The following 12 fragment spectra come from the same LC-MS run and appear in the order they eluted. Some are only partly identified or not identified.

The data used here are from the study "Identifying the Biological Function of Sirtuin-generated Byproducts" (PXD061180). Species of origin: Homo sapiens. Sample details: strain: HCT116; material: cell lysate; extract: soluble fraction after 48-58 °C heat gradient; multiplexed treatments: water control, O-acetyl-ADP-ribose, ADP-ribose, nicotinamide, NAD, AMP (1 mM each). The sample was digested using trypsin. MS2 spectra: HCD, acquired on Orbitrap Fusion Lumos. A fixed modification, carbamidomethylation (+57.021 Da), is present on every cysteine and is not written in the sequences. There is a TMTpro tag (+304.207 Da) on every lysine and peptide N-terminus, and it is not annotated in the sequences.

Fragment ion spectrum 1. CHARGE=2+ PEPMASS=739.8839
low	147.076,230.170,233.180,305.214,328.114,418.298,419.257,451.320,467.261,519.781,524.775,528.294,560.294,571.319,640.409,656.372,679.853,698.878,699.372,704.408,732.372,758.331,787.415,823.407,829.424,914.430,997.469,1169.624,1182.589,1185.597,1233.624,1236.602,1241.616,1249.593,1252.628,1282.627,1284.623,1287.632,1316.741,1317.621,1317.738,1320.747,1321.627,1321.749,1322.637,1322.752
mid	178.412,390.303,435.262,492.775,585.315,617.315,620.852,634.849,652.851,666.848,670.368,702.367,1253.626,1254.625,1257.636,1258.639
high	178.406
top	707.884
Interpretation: IM(+15.99)RPDDANVAG
Confidence: fairly confident, 90%
Next best: none in contention
Modified residues: oxidation on M2
Molecular formula: C55[13C]7H104N16[15N]2O21S
Bond coverage: 9 of 10
Peptide ends: one end was not made by the enzyme
What each peak is:
y2+	147.076
cleaved tag	305.214
a1+	390.303
b1+	418.298
b5++	467.261
b6++	524.775
b7++	560.294
b8++	617.315
b9++	666.848
b10++	702.367
b3-NH3+	704.408
parent-CH4SO++	707.884
y8+	758.331
y9+	914.430
y10-CH4SO+	997.469
b8-CH4SO+	1169.624
b8+	1233.624

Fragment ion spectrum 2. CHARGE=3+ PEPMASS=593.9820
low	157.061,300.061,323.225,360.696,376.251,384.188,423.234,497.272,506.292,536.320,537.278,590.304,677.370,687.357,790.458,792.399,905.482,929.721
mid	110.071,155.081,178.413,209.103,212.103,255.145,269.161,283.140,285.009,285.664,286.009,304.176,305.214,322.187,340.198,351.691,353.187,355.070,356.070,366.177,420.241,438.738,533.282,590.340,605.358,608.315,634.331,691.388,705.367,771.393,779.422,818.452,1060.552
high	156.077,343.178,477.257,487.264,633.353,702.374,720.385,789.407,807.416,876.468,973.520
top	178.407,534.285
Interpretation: DNVSSPGGATIHALH
Confidence: confident, 99%
Next best: none in contention
Modified residues: only the fixed ones
Molecular formula: C70[13C]7H123N21[15N]2O25
Bond coverage: 12 of 14
Peptide ends: one end was not made by the enzyme
What each peak is:
H immonium	110.071
int(PG)	155.081
y1+	156.077
int(HA)	209.103
int(PGG)	212.103
y2+	269.161
int(PGGA)	283.140
cleaved tag	305.214
y3-H2O+	322.187
y3+	340.198
int(PGGAT)	384.188
b1+	420.241
int(ATIH)	423.234
y9++	438.738
y4+	477.257
y10++	487.264
int(PGGATI)	497.272
a2+	506.292
b2+	534.285
y5+	590.340
a3+	605.358
b3+	633.353
y6+	691.388
b4-H2O+	702.374
b4+	720.385
a5+	779.422
b5-H2O+	789.407
b5+	807.416
y9+	876.468
y10+	973.520
y11+	1060.552

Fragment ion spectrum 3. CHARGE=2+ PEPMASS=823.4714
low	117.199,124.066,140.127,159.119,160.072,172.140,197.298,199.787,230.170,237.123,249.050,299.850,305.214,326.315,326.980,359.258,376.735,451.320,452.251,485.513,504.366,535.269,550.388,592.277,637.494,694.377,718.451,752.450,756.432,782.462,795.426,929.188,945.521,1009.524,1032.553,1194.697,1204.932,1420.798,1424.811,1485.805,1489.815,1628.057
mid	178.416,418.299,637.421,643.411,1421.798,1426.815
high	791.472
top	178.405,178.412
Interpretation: M(+15.99)LETVDSVK
Confidence: fairly confident, 90%
Next best: none in contention
Modified residues: oxidation on M1
Molecular formula: C59[13C]14H126N12[15N]4O23S
Bond coverage: 7 of 8
Peptide ends: one end was not made by the enzyme
What each peak is:
cleaved tag	305.214
y1+	451.320
b1+	452.251
y2+	550.388
y3+	637.421
b3+	694.377
y4+	752.450
parent-CH4SO++	791.472
b4+	795.426
b6-CH4SO+	945.521
b6+	1009.524
b7-CH4SO+	1032.553
y8+	1194.697

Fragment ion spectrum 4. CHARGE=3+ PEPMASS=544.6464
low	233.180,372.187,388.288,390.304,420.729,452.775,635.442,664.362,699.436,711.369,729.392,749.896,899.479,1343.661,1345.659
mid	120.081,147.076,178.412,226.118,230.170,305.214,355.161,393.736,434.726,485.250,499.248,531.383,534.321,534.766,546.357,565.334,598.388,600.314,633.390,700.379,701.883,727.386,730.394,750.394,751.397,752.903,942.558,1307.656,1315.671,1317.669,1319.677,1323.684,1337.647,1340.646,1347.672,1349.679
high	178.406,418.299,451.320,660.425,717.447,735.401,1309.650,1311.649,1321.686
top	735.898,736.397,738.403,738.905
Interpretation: NQGIEEALK + a sodium ion in place of a proton (+21.982 Da) (site open)
Confidence: doubtful, 15%
Next best: LLSDATM(+15.99)EK [doubtful, 15%]
The fragments do not clearly separate these candidates.
What each peak is (best match):
cleaved tag	305.214
y1+	451.320
y3+	635.442

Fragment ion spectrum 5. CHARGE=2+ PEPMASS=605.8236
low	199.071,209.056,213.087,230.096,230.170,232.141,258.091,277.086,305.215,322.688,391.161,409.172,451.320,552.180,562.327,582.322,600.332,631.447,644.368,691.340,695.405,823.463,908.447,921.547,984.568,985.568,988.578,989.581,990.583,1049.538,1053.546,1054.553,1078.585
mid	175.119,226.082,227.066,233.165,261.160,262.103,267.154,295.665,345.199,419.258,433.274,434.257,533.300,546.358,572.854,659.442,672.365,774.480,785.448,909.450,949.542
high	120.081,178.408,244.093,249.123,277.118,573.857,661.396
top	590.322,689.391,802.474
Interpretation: NNGVLFEN
Confidence: confident, 99%
Next best: none in contention
Modified residues: only the fixed ones
Molecular formula: C47[13C]7H84N12[15N]2O17
Bond coverage: 7 of 7
Peptide ends: one end was not made by the enzyme
What each peak is:
F immonium	120.081
int(LF-CO)	233.165
y2-H2O+	244.093
int(FE-CO)	249.123
int(LF)	261.160
y2+	262.103
int(FE)	277.118
cleaved tag	305.215
y3-H2O+	391.161
y3+	409.172
b1+	419.258
b2+	533.300
a3+	562.327
b3+	590.322
a4+	661.396
b4-NH3+	672.365
b4+	689.391
a5+	774.480
b5-NH3+	785.448
b5+	802.474
a6+	921.547
b6+	949.542
b7+	1078.585

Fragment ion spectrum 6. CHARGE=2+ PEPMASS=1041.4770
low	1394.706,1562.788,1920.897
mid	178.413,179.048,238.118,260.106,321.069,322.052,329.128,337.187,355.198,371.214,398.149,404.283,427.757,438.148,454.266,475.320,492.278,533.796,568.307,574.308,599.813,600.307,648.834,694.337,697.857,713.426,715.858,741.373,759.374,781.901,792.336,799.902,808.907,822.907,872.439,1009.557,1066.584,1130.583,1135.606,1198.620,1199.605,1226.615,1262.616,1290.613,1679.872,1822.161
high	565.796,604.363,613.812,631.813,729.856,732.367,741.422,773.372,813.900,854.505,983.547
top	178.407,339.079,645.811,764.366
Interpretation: VAEHLEM(+15.99)CPASVVCC
Confidence: confident, 99%
Next best: none in contention
Modified residues: oxidation on M7
Molecular formula: C79[13C]7H141N21[15N]2O28S4
Bond coverage: 14 of 14
Peptide ends: one end was not made by the enzyme
What each peak is:
y1+	179.048
int(VC)	260.106
y2-H2O+	321.069
int(CPA)	329.128
y2+	339.079
int(PASV)	355.198
b1+	404.283
y3+	438.148
int(PASVV)	454.266
b2+	475.320
b7++	565.796
b3+	604.363
b8++	645.811
b9++	694.337
a4+	713.426
b10++	729.856
b4+	741.422
b11-H2O++	764.366
b11++	773.372
y7+	792.336
b12-H2O++	813.900
b12++	822.907
b5+	854.505
b13++	872.439
b6+	983.547
b7-CH4SO+	1066.584
b7+	1130.583
b8-CH4SO+	1226.615
a8+	1262.616
b8+	1290.613
b10-CH4SO+	1394.706
b13-CH4SO+	1679.872

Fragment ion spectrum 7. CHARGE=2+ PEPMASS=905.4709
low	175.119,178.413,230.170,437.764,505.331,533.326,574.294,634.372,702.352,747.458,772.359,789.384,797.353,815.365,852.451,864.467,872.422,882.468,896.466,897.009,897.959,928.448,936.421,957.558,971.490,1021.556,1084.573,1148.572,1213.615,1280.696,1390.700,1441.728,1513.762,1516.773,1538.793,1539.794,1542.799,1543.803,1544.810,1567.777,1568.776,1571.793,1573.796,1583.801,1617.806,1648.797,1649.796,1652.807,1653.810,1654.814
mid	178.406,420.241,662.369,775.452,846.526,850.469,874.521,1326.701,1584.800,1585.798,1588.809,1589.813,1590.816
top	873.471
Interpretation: DIELVM(+15.99)SQANVS(+27.99)R
Confidence: fairly confident, 85%
Next best: none in contention
Modified residues: oxidation on M6 and formylation on S12
Molecular formula: C69[13C]7H129N19[15N]2O27S
Bond coverage: 9 of 12
What each peak is:
y1+	175.119
b1+	420.241
a2+	505.331
b2+	533.326
y5+	574.294
a3+	634.372
b3+	662.369
y6+	702.352
a4+	747.458
y7-NH3+	772.359
b4+	775.452
y7+	789.384
a5+	846.526
y8-CH4SO+	872.422
parent-CH4SO++	873.471
b5+	874.521
parent-H2O++	896.466
y8+	936.421
b6-CH4SO+	957.558
y9-CH4SO+	971.490
b6+	1021.556
y10-CH4SO+	1084.573
y10+	1148.572
y11-CH4SO+	1213.615
y12-CH4SO+	1326.701
y12+	1390.700
b12-H2O+	1617.806

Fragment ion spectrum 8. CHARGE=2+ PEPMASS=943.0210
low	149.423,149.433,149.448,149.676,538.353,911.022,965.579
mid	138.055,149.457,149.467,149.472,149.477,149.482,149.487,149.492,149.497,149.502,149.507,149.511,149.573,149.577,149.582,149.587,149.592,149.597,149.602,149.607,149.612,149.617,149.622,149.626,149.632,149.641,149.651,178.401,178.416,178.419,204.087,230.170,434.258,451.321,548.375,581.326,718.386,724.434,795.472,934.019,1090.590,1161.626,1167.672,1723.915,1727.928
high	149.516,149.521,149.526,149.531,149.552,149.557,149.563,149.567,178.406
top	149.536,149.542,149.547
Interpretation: EFHTTGLAWSK
Confidence: fairly confident, 85%
Next best: none in contention
Modified residues: only the fixed ones
Molecular formula: C75[13C]14H135N17[15N]4O23
Bond coverage: 8 of 10
What each peak is:
b1+	434.258
y1+	451.321
y2+	538.353
b2+	581.326
b3+	718.386
y3+	724.434
y4+	795.472
parent-H2O++	934.019
y6+	965.579
b7+	1090.590
b8+	1161.626
y8+	1167.672

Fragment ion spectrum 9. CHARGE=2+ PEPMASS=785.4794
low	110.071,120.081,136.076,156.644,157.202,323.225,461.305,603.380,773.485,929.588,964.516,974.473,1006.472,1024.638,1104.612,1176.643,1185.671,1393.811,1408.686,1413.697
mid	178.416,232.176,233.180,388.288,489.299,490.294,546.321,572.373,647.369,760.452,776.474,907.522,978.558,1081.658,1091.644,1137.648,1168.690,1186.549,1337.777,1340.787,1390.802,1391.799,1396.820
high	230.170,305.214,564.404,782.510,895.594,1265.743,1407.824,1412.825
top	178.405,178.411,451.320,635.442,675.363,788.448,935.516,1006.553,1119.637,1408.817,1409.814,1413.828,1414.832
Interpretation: PSGELFAIK
Confidence: confident, 99%
Next best: none in contention
Modified residues: only the fixed ones
Molecular formula: C61[13C]14H122N12[15N]4O19
Bond coverage: 8 of 8
What each peak is:
F immonium	120.081
cleaved tag	305.214
y1+	451.320
a2+	461.305
b2+	489.299
b3+	546.321
y2+	564.404
y3+	635.442
a4+	647.369
b4+	675.363
a5+	760.452
parent-H2O++	776.474
y4+	782.510
b5+	788.448
y5+	895.594
a6+	907.522
b6+	935.516
a7+	978.558
b7+	1006.553
y6+	1024.638
y7+	1081.658
a8+	1091.644
b8+	1119.637
y8+	1168.690

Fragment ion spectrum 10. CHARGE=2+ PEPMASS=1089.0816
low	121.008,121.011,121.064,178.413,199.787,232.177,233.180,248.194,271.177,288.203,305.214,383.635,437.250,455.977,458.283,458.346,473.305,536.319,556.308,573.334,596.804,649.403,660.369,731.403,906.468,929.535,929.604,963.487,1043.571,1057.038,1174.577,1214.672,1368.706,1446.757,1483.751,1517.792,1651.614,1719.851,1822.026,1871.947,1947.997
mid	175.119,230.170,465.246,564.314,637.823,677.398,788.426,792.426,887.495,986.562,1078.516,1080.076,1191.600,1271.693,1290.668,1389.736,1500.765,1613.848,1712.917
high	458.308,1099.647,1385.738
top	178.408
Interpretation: CVLDNGDIVVGASDGIIR
Confidence: confident, 99%
Next best: none in contention
Modified residues: only the fixed ones
Molecular formula: C86[13C]7H158N24[15N]2O31S
Bond coverage: 16 of 17
Peptide ends: one end was not made by the enzyme
What each peak is:
y1+	175.119
y2-NH3+	271.177
y2+	288.203
cleaved tag	305.214
a1+	437.250
y4+	458.308
b1+	465.246
a2+	536.319
y5-NH3+	556.308
b2+	564.314
y5+	573.334
a3+	649.403
y6+	660.369
b3+	677.398
y7+	731.403
y8+	788.426
b4+	792.426
y9+	887.495
b5+	906.468
b6+	963.487
y10+	986.562
b7+	1078.516
parent-H2O++	1080.076
y11+	1099.647
b8-NH3+	1174.577
b8+	1191.600
y12+	1214.672
y13+	1271.693
b9+	1290.668
y14-NH3+	1368.706
y14+	1385.738
b10+	1389.736
b11+	1446.757
y15-NH3+	1483.751
y15+	1500.765
b12+	1517.792
y16+	1613.848
y17+	1712.917
b14+	1719.851
b16-H2O+	1871.947

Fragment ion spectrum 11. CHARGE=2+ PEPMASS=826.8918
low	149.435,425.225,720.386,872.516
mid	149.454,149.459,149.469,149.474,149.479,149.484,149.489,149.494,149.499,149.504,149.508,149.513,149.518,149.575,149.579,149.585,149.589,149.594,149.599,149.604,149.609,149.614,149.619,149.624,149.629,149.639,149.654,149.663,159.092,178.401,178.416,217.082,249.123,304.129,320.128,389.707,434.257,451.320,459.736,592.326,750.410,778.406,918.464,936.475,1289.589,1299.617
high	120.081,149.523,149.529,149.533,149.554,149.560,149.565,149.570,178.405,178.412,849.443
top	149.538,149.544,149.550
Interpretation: ETGWASFSEFTS
Confidence: leaning, 80%
Next best: none in contention
What each peak is:
F immonium	120.081
W immonium	159.092
b1+	434.257
b3+	592.326
a4+	750.410
b4+	778.406
b5+	849.443
b6-H2O+	918.464
b6+	936.475
b9+	1299.617

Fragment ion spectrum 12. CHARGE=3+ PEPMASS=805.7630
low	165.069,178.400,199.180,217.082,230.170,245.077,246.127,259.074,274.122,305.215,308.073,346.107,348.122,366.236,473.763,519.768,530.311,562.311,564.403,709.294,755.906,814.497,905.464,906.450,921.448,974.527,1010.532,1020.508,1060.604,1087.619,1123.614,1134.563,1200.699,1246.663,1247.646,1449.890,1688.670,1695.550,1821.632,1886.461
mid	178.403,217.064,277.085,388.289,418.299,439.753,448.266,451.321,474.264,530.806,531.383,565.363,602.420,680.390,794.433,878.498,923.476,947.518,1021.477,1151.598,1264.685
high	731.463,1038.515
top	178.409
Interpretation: LLAEM(+15.99)CILIDENDNK
Confidence: confident, 99%
Next best: none in contention
Modified residues: oxidation on M5
Molecular formula: C91[13C]14H177N21[15N]4O34S2
Bond coverage: 10 of 14
Peptide ends: one end was not made by the enzyme
What each peak is:
int(DE-CO)	217.082
int(DE)	245.077
int(CI-CO)	246.127
int(EM(+15.99)-H2O)	259.074
int(CI)	274.122
int(EM(+15.99))	277.085
cleaved tag	305.215
int(M(+15.99)C)	308.073
int(AEM(+15.99))	348.122
b1+	418.299
y1+	451.321
b2+	531.383
y2+	565.363
b3+	602.420
y3+	680.390
b4+	731.463
y4+	794.433
b5-CH4SO+	814.497
b5+	878.498
y5-H2O+	905.464
y5-NH3+	906.450
y5+	923.476
b6-CH4SO+	974.527
y6-NH3+	1021.477
b7-CH4SO+	1087.619
y7-NH3+	1134.563
b8-CH4SO+	1200.699
y8-NH3+	1247.646